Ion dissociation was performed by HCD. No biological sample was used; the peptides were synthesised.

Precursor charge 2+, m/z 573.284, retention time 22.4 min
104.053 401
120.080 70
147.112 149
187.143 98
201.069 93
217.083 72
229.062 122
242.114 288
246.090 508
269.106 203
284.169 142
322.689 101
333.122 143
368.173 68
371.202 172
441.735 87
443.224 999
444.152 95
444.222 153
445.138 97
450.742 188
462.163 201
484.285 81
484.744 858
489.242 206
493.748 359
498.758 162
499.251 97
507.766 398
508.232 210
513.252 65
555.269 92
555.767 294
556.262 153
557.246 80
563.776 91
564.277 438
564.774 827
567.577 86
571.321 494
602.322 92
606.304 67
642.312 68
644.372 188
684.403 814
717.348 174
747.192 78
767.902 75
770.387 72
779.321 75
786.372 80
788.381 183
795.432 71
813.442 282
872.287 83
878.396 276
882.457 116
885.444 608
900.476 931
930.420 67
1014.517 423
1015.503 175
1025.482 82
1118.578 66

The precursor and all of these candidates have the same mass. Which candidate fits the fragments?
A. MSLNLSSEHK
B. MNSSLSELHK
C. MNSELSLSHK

Answer C: MNSELSLSHK. The counts of b and y ions that match are 4 for A, 9 for B and 14 for C.

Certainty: high
Fragment ions: 147.112 y1; 284.169 y2; 371.202 y3; 484.285 y4; 571.321 y5; 684.403 y6; 813.442 y7; 900.476 y8; 450.742 y8++; 1014.517 y9; 507.766 y9++; 246.090 b2; 333.122 b3; 462.163 b4; 795.432 y7-H2O; 882.457 y8-H2O; 441.735 y8-H2O++; 498.758 y9-H2O++; 499.251 y9-NH3++; 229.062 b2-NH3; 444.152 b4-H2O; 445.138 b4-NH3; 564.277 prec-H2O++; 564.774 prec-NH3++; 217.083 SE internal; 104.053 imm M